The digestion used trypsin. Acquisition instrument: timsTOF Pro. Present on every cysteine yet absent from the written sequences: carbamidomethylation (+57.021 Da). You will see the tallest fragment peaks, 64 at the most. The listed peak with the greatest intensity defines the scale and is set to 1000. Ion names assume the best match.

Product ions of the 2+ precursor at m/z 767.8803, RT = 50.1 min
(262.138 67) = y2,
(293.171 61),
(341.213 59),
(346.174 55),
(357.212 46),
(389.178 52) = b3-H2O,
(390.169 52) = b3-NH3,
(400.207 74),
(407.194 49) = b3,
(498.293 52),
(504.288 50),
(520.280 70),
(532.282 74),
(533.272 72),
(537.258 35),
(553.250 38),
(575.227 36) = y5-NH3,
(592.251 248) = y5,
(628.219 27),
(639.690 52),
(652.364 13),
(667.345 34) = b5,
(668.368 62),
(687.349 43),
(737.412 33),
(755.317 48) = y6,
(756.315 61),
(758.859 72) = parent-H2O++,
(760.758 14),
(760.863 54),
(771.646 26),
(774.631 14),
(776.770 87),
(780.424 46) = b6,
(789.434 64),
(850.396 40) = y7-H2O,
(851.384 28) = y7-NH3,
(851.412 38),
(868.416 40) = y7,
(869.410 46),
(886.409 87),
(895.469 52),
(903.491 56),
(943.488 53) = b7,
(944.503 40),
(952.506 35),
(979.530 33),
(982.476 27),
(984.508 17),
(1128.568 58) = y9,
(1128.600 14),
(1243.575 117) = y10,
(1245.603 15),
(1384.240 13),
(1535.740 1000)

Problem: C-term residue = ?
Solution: Lysine, i.e. K.

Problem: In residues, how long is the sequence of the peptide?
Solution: Number of residues: 12.

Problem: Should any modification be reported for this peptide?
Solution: No, nothing to report.

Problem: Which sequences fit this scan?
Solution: YKDFILYNTDDK
Confidence: fairly high, 90%

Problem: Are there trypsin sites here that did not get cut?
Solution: It contains 1, located after K2.

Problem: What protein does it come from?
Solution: Lipid/polyisoprenoid-binding YceI-like domain-containing protein (SAMN05444388_101125, A0A1M5FVG6), residues 133 to 144.

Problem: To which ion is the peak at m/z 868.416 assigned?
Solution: m/z 868.416 = y7; the last 7 residues (LYNTDDK), charge 1+.